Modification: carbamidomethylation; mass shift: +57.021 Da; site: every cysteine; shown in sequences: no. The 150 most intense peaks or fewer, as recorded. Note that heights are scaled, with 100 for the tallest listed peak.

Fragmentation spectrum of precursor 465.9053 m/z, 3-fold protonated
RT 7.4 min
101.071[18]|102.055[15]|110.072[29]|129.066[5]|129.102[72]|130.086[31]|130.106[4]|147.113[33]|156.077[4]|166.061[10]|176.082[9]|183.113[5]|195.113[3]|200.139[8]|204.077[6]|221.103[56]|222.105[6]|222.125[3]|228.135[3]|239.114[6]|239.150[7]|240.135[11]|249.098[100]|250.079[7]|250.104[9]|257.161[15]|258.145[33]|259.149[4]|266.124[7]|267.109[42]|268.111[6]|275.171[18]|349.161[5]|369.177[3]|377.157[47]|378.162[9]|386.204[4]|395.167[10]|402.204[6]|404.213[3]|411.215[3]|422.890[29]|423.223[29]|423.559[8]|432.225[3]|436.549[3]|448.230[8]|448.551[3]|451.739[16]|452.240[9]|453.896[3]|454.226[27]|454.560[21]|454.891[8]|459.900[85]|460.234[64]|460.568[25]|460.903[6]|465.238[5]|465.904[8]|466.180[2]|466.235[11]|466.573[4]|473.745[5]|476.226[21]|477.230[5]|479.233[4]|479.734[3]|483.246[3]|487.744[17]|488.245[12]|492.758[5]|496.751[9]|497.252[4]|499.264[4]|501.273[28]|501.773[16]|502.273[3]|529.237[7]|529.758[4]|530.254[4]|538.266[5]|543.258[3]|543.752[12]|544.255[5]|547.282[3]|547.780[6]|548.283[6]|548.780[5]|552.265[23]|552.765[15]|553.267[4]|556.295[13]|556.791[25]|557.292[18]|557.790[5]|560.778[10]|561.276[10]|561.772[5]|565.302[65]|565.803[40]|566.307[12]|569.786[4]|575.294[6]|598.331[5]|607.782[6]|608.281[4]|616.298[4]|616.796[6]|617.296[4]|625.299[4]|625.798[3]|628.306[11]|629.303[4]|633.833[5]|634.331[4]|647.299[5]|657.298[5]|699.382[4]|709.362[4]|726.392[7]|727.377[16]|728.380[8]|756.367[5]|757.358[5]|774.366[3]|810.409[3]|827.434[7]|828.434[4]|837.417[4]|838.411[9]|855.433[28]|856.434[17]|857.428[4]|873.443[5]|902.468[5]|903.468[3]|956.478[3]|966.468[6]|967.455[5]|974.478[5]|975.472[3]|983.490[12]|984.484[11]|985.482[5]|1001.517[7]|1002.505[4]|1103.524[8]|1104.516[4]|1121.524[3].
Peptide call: EHQVVRNEEQK
Estimated confidence: very high, 99%
Lower-ranked matches: none in contention
Modifications: none
Formula: C57H94N20O21
Calculated monoisotopic mass: 1394.6902 Da
Precursor error: +2.7 ppm
Intensity explained: 70%
Backbone bonds with an ion: 10 of 10
From protein: Pinin (PNN, Q9H307)
Protein's organism: Homo sapiens
Order not shown by the fragments: none
Fragment annotation:
* 101.071 = immonium Q
* 102.055 = a1
* 110.072 = immonium H
* 129.102 = y1-H2O
* 130.086 = y1-NH3
* 130.106 = y1-H2O iso1
* 147.113 = y1
* 200.139 = int QV-CO
* 228.135 = int QV
* 239.114 = a2
* 249.098 = b2-H2O
* 250.104 = b2-H2O iso1
* 257.161 = y2-H2O
* 258.145 = y2-NH3
* 259.149 = y2-NH3 iso1
* 266.124 = int HQ
* 267.109 = b2
* 268.111 = b2 iso1
* 275.171 = y2
* 377.157 = b3-H2O
* 378.162 = b3-H2O iso1
* 386.204 = y3-H2O
* 395.167 = b3
* 402.204 = y6++
* 404.213 = y3
* 422.890 = y10+++
* 423.223 = y10+++ iso1
* 423.559 = y10+++ iso2
* 432.225 = b7++
* 451.739 = y7++
* 452.240 = y7++ iso1
* 459.900 = precursor-H2O+++
* 460.234 = precursor-H2O+++ iso1
* 460.568 = precursor-H2O+++ iso2
* 460.903 = precursor-H2O+++ iso3
* 465.904 = precursor+++
* 466.235 = precursor+++ iso1
* 466.573 = precursor+++ iso2
* 476.226 = b4-H2O
* 477.230 = b4-H2O iso1
* 487.744 = b8-H2O++
* 488.245 = b8-H2O++ iso1
* 492.758 = y8-NH3++
* 496.751 = b8++
* 497.252 = b8++ iso1
* 499.264 = int VRNE
* 501.273 = y8++
* 501.773 = y8++ iso1
* 502.273 = y8++ iso2
* 529.237 = int RNEE
* 552.265 = b9-H2O++
* 552.765 = b9-H2O++ iso1
* 553.267 = b9-H2O++ iso2
* 556.295 = y9-H2O++
* 556.791 = y9-NH3++
* 557.292 = y9-NH3++ iso1
* 557.790 = y9-NH3++ iso2
* 561.276 = b9++
* 565.302 = y9++
* 565.803 = y9++ iso1
* 566.307 = y9++ iso2
* 575.294 = b5-H2O
* 616.298 = b10-H2O++
* 625.299 = b10++
* 625.798 = b10++ iso1
* 633.833 = y10++
* 634.331 = y10++ iso1
* 647.299 = y5
* 902.468 = y7
* 903.468 = y7 iso1
* 974.478 = b8-H2O
* 1103.524 = b9-H2O
* 1121.524 = b9

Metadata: The sample was sourced from Homo sapiens. Conditions of this sample: strain: U2OS; treatment: hydroxyurea; time: 2 h; extract: His10-SUMO-2 conjugate purification (denaturing). The protease here was trypsin. The fragments were produced by HCD.